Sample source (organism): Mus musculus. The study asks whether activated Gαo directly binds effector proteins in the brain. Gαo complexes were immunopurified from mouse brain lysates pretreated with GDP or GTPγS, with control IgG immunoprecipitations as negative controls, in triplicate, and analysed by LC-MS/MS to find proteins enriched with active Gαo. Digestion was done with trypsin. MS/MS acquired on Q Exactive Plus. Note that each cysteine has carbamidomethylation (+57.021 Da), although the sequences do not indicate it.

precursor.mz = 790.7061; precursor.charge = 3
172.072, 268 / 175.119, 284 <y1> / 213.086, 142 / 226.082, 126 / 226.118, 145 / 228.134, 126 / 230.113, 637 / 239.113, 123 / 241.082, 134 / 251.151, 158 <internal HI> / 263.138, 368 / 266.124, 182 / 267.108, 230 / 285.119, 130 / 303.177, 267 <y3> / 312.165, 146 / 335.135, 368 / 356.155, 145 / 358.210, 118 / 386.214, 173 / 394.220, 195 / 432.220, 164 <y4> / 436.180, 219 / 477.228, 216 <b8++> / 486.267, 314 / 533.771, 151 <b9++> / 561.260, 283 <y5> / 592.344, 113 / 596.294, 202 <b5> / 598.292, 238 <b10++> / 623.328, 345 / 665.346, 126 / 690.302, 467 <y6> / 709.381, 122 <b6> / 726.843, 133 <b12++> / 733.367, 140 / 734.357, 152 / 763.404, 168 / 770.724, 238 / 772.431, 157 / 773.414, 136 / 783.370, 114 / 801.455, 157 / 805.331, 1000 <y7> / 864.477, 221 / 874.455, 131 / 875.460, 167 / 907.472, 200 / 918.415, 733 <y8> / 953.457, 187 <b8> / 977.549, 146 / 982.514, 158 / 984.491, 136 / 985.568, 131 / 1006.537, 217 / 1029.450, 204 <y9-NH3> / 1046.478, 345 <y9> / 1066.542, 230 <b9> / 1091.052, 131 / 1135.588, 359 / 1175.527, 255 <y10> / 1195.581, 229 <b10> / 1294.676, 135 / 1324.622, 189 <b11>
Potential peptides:
1. KMQAHIQ(+0.98)DLEEQLDEEEGAR, 85%
Modified residues: deamidation on Q7
Molecular formula: C97H156N28O39S
Share of listed intensity explained: 42%
Cleavages seen: 13 of 19
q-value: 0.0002
From protein: Myosin-10 (Myh10, Q61879)
Order taken from the database: K1-H5, Q7-D8, G18-A19